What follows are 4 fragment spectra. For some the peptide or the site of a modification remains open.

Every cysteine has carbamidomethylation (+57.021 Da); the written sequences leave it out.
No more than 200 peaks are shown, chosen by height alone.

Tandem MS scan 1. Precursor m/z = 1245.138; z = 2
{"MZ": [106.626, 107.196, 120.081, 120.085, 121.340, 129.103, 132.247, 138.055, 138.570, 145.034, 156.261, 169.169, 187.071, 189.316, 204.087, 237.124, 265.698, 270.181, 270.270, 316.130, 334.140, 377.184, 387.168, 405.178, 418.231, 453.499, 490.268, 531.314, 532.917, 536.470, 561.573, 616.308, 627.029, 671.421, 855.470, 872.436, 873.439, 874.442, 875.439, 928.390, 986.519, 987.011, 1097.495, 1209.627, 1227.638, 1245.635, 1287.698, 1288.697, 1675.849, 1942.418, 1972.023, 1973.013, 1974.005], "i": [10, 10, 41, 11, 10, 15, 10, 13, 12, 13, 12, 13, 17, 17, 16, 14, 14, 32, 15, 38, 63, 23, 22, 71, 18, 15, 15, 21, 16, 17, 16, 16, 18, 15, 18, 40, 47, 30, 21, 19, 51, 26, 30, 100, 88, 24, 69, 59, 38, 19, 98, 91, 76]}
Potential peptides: none found

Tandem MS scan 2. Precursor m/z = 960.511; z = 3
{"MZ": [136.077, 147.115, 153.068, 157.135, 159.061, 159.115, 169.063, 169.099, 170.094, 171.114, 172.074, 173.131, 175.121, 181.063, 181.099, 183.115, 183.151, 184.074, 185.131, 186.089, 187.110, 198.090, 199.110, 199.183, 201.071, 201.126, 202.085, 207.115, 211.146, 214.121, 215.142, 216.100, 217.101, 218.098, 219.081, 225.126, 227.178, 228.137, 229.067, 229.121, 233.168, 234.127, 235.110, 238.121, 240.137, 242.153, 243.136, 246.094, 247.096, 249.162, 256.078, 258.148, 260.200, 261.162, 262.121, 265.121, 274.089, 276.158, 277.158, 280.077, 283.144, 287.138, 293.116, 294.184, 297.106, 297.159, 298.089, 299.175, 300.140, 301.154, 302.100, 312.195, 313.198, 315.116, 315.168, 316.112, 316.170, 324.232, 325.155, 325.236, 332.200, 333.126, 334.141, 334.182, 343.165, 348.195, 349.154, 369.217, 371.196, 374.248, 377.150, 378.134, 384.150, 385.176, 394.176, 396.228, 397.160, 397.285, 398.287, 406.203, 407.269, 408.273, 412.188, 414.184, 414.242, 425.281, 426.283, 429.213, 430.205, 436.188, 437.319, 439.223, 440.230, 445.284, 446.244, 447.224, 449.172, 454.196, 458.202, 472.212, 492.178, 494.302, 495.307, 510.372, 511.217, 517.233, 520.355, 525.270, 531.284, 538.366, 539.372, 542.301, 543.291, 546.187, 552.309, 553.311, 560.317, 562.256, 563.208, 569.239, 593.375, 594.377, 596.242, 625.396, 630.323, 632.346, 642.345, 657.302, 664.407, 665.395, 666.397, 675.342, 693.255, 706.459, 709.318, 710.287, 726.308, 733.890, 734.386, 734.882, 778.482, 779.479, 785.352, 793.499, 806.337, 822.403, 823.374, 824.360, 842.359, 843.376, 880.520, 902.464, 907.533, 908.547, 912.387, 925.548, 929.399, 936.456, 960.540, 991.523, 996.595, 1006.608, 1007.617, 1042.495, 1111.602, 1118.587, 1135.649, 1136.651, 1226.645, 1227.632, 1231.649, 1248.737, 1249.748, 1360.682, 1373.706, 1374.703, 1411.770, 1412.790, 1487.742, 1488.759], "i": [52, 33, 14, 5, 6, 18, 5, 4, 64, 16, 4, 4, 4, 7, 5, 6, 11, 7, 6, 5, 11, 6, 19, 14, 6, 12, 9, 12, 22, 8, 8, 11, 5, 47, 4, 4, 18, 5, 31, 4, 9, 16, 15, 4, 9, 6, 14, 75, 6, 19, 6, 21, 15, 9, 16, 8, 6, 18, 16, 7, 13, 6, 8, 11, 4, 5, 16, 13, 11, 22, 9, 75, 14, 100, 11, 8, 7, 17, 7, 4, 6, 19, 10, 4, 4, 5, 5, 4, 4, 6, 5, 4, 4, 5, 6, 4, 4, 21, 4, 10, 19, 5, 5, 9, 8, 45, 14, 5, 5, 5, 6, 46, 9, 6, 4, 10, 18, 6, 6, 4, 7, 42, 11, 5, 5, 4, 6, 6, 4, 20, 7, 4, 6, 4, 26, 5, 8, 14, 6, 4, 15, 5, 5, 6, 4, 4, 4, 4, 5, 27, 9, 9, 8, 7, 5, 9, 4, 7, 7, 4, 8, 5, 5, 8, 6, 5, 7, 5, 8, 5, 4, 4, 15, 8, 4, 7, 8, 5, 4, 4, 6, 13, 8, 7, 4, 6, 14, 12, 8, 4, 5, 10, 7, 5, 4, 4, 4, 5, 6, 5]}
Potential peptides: unknown

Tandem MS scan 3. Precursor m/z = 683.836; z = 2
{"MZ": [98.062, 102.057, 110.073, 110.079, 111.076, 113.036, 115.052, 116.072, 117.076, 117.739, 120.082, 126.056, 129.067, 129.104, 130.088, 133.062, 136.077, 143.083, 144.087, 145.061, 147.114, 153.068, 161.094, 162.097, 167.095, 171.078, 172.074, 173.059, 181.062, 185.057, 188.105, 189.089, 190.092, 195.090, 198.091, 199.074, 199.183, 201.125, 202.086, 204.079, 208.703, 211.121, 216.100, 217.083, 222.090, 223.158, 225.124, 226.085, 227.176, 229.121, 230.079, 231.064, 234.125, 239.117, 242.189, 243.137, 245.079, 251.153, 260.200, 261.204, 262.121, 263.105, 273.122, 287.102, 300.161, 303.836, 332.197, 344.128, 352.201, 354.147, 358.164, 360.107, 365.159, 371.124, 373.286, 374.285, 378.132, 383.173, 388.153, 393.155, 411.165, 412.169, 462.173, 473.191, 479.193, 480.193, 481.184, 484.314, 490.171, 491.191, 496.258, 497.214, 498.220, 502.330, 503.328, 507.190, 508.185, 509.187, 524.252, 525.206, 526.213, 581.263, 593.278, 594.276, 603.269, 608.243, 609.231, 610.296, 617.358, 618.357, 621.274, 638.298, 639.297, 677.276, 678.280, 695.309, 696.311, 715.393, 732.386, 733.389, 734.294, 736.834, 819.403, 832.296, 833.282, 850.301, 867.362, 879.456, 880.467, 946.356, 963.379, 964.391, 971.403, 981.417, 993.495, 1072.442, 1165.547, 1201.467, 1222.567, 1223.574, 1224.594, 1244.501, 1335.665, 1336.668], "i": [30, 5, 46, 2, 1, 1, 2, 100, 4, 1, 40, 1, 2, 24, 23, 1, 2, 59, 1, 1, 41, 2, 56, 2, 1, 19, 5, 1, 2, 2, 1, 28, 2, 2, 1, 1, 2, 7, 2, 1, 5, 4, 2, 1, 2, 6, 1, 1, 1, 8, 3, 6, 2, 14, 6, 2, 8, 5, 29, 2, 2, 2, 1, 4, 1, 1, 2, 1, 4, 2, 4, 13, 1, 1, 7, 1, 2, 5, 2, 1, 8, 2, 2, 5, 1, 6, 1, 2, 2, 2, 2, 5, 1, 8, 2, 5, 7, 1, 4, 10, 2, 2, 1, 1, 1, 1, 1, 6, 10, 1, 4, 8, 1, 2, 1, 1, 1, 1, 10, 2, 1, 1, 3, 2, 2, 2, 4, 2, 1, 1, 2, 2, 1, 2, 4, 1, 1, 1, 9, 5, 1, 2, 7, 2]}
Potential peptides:
1) NKDNYDN(+0.98)ELLK, probability 0.98
Calculated mass: 1365.6412 Da
Annotated peaks:
y1 +K 147.11
y2 +L 260.20
y3 +L 373.29
y4 +E 502.33
y5 +N(+0.98) 617.36
y6 +D 732.39
y1-18 129.10
y1-17 130.09
y2-18 242.19
y4-18 484.31
immonium E 102.06
immonium Y 136.08
y2 iso1 261.20
y3 iso1 374.29
y4 iso1 503.33
y5 iso1 618.36
y6 iso1 733.39

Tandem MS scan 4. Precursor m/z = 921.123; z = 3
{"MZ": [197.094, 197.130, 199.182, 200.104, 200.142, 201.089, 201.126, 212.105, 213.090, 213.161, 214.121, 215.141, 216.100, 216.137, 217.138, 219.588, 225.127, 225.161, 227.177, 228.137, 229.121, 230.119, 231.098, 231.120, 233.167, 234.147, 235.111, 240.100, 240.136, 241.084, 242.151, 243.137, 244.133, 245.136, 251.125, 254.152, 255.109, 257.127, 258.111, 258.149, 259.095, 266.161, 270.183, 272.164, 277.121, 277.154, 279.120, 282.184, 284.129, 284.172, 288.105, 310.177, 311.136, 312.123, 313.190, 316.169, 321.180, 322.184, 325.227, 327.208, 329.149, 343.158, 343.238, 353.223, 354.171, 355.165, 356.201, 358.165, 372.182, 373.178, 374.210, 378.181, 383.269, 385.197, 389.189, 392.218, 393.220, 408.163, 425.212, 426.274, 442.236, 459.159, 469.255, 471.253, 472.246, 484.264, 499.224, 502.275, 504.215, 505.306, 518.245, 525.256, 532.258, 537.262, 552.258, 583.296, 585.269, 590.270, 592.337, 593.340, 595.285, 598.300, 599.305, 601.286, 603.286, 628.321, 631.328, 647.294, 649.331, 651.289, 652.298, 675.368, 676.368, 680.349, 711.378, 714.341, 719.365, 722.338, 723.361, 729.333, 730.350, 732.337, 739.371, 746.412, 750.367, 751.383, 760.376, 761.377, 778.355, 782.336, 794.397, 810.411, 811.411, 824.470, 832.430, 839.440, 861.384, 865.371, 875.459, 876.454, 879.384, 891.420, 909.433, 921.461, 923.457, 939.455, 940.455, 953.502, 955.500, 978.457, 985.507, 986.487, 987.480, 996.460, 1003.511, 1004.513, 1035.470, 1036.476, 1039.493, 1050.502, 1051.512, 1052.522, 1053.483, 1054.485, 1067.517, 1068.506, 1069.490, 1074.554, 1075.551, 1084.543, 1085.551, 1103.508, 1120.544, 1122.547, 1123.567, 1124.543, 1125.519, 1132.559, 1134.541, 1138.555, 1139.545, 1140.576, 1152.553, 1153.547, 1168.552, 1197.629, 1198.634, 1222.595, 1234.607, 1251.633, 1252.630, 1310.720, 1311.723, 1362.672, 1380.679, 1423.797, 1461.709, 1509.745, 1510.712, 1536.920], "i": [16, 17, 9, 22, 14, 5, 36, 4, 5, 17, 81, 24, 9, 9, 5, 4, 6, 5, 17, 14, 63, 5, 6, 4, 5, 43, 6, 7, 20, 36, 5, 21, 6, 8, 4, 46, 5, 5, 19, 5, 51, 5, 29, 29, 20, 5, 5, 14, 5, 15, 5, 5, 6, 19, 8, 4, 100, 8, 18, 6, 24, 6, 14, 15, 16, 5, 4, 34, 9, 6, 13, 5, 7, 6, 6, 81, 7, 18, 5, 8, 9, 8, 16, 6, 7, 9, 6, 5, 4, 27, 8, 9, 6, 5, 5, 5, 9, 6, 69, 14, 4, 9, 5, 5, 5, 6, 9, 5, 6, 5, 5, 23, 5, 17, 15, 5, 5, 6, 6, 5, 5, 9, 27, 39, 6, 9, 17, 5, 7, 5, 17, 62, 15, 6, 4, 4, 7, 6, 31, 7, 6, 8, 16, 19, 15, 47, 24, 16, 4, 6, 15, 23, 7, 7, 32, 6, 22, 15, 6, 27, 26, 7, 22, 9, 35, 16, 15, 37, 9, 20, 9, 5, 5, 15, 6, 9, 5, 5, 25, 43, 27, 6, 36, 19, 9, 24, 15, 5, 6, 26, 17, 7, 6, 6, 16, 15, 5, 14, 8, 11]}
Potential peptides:
1) LGTVMFEMSGVVEELAQEAM(+15.99)SLASSK selected as M+1, probability 0.99
Calculated mass: 2759.3068 Da
Annotated peaks:
y2 +SK 234.15
y3 +S 321.18
y4 +A 392.22
y5 +L 505.31
y6 +S 592.34
y7 +M(+15.99) 739.37
y8 +A 810.41
y9 +E 939.46
y10 +Q 1067.52
y11 +A 1138.56
b3 +LGT 272.16
b5 +VM 502.28
b8 +FEM 909.43
b9 +S 996.46
b10 +G 1053.48
b11 +V 1152.55
b12 +V 1251.63
b13 +E 1380.68
y2-18 216.14
y4-18 374.21
y7-64 675.37
y7-17 722.34
y8-64 746.41
y9-64 875.46
y10-64 1003.51
y10-17 1050.50
y10-18^2 525.26
y11-64 1074.55
y11-18 1120.54
y12-17 1234.61
b3-18 254.15
b4-18 353.22
b5-18 484.26
b6-18 631.33
b7-18 760.38
b8-18 891.42
b9-18 978.46
b10-18 1035.47
b11-18 1134.54
b13-18 1362.67
internal-AQ 200.10
internal-EA 201.09
internal-TV 201.13
internal-EL-28 215.14
internal-EL-18 225.13
internal-VE 229.12
internal-QE-28 230.12
internal-EE-28 231.10
internal-VM 231.12
internal-QE-18 240.10
internal-GTV-18 240.14
internal-EE-18 241.08
internal-EL 243.14
internal-SGV 244.13
internal-MF-28 251.13
internal-QE 258.11
internal-GTV 258.15
internal-EE 259.10
internal-FE 277.12
internal-MF 279.12
internal-AQE-18 311.14
internal-LAQ 313.19
internal-AQE 329.15
internal-EEL-18 354.17
internal-VEE 358.17
internal-EEL 372.18
internal-GTVM 389.19
internal-MFE 408.16
internal-ELAQ 442.24
internal-VEEL 471.25
y3 iso1 322.18
y4 iso1 393.22
y6 iso1 593.34
y7-64 iso1 676.37
b7-18 iso1 761.38
y8 iso1 811.41
y9-64 iso1 876.45
y9 iso1 940.46
y10-64 iso1 1004.51
b10-18 iso1 1036.48
y10-17 iso1 1051.51
y10-17 iso2 1052.52
b10 iso1 1054.49
y10 iso1 1068.51
y11-64 iso1 1075.55
y11 iso1 1139.55
b11 iso1 1153.55
b12 iso1 1252.63

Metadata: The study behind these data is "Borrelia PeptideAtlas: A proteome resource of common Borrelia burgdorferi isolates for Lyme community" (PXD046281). The sample originates from Borreliella burgdorferi.